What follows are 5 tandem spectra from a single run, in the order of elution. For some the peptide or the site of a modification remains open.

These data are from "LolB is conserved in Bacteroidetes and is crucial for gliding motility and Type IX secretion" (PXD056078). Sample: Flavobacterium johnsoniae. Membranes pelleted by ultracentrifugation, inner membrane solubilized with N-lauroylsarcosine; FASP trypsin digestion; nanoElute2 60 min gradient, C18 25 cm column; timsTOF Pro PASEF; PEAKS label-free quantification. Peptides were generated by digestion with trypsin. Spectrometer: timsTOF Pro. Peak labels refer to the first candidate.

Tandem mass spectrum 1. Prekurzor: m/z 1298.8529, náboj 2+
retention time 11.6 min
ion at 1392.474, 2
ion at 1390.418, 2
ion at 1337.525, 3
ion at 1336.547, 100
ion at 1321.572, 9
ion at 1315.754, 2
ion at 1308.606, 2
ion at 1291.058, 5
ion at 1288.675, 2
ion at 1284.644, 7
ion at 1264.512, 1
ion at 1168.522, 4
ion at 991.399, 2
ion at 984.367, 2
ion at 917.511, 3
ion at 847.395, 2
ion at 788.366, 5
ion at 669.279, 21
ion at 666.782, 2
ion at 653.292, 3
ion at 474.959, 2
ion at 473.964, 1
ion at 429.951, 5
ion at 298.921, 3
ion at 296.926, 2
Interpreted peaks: no assignments
Best match: no confident match

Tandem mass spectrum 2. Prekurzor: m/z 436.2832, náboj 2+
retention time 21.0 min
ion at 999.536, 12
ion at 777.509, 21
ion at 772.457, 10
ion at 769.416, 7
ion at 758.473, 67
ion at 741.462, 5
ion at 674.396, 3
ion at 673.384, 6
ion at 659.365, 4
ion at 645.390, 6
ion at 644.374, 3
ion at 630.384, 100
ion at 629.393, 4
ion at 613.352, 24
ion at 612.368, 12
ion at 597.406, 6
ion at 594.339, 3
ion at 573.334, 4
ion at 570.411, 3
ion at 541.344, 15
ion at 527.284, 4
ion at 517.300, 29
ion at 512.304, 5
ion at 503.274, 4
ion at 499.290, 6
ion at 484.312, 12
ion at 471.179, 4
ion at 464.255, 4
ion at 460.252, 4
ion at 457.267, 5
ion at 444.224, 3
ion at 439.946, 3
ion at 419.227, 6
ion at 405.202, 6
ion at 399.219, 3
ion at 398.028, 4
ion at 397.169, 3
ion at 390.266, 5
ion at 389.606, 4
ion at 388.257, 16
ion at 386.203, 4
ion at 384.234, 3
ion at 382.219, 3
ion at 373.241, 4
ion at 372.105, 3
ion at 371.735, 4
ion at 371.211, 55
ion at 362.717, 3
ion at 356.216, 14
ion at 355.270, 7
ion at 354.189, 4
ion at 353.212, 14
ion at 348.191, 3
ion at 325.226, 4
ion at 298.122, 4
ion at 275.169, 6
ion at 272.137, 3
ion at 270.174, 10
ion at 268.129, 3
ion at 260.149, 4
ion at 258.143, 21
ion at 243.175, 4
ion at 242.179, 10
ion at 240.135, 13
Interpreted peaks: 275.169 (y2 +QK), 388.257 (y3 +I), 517.300 (y4 +E), 630.384 (y5 +I), 758.473 (y6 +K), 355.270 (b3 +IKI), 484.312 (b4 +E), 597.406 (b5 +I), 258.143 (y2-17), 499.290 (y4-18), 612.368 (y5-18), 613.352 (y5-17), 741.462 (y6-17), 356.216 (internal IEI)
Best match: IKIEIQK (prob. 85%)
Bond coverage: 5 of 6
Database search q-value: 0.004
Taxon: Flavobacterium johnsoniae

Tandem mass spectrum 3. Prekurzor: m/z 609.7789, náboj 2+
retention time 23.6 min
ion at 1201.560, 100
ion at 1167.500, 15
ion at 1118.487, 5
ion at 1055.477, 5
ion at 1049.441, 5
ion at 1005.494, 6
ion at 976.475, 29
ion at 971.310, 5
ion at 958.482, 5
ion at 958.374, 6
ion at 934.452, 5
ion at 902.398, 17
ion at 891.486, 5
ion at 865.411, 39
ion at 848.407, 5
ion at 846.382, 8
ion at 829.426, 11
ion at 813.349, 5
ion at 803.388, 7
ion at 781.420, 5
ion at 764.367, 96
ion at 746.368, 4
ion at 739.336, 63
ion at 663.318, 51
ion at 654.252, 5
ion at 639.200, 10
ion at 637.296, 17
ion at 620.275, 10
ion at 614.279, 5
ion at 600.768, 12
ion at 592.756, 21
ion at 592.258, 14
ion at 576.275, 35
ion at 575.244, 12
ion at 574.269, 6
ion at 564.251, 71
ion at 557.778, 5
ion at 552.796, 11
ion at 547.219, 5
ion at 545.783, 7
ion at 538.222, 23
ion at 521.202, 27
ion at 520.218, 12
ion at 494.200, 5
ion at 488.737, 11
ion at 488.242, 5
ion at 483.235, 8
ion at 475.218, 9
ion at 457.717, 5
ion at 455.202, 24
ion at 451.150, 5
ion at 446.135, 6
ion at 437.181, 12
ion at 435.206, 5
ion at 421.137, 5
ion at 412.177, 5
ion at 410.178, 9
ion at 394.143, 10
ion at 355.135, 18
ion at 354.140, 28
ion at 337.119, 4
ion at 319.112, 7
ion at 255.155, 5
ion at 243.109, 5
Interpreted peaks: no assignments
Best match: no reliable match

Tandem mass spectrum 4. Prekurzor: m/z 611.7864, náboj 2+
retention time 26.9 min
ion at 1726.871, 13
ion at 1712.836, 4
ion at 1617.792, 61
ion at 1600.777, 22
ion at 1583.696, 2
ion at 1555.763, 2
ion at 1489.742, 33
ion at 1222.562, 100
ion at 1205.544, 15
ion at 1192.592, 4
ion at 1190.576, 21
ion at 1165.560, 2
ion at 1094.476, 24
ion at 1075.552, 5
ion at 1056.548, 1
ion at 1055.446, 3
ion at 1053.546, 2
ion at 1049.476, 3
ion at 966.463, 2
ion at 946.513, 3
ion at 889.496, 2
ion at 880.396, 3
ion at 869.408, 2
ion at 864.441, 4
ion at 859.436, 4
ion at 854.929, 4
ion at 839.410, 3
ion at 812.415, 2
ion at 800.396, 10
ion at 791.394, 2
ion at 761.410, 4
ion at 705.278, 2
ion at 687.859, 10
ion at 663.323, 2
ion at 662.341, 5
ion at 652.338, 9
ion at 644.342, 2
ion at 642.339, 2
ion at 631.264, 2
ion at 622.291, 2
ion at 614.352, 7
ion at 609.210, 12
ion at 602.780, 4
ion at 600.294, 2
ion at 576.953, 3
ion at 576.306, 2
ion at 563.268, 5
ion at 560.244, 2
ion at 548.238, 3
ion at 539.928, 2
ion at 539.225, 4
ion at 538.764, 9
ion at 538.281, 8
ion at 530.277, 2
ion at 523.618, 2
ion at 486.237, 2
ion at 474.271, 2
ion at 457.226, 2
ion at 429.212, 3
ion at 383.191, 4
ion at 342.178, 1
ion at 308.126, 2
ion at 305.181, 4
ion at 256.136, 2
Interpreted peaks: no assignments
Best match: no confident match
A peptide near this m/z would explain some peaks: NVQDAIDEGKVVEETGK (3+, m/z 610.98): 305.181 (y3), 342.178 (b3), 563.268 (y5), 889.496 (y8), 1489.742 (y14), 1617.792 (y15)

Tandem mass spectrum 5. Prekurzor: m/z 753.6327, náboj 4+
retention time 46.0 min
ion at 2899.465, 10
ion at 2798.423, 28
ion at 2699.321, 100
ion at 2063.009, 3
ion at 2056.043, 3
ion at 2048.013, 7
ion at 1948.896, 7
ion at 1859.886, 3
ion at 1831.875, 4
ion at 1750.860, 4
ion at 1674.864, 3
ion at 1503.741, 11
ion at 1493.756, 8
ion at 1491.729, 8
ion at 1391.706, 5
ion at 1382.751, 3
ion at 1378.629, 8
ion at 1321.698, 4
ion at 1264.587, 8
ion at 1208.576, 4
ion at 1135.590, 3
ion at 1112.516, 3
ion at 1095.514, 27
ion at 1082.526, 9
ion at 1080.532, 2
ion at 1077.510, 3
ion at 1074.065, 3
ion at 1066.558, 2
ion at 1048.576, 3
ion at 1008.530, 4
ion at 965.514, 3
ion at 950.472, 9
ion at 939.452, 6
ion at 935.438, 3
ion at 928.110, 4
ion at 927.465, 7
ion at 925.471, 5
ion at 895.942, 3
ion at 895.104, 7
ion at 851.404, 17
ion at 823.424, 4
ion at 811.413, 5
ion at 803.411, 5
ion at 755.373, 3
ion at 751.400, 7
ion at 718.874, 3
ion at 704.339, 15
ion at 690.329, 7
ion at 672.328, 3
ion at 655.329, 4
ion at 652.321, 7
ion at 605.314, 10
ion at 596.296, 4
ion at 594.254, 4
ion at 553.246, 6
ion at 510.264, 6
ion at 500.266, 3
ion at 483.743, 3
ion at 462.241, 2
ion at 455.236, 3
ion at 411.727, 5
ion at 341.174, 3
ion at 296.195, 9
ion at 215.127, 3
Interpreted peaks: no assignments
Best match: no reliable match